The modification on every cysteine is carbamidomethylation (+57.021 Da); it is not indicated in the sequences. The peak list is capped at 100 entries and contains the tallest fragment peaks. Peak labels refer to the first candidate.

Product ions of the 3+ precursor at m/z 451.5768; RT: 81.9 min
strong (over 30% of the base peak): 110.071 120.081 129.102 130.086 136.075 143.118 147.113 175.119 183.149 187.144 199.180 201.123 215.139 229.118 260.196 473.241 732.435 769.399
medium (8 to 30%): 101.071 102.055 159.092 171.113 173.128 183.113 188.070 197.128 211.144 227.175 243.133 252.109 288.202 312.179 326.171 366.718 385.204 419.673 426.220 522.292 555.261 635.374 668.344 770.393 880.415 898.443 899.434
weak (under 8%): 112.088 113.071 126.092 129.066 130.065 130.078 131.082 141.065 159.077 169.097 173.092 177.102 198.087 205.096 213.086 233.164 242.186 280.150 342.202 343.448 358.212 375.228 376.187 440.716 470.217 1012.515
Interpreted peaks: a(2) 201.123, immonium H 110.071, y(1) 175.119, b(2) 229.118, y(6) 769.399, y(7) 898.443, immonium E 102.055, y(4) 555.261, y(5) 668.344, y(3) 426.220, y(6)++ 385.204, y(2) 312.179, y(7)-H2O 880.415, y(7)-H2O++ 440.716, b(3) 342.202, immonium R-NH3 112.088
Assignment: LDILETLENHR
Confidence: 0.99
Other candidates: none close
Mods: none
Elemental formula: C58H97N17O20
Theoretical neutral mass: 1351.7096 Da
Share of listed intensity explained: 27%
Bonds covered: 9 of 10
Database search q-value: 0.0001
Precursor neutral mass: 1351.709 Da

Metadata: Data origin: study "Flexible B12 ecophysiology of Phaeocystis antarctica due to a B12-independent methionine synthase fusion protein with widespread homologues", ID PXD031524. Species of origin: Phaeocystis antarctica. The peptides come from proteins digested with trypsin. Instrument: Q Exactive.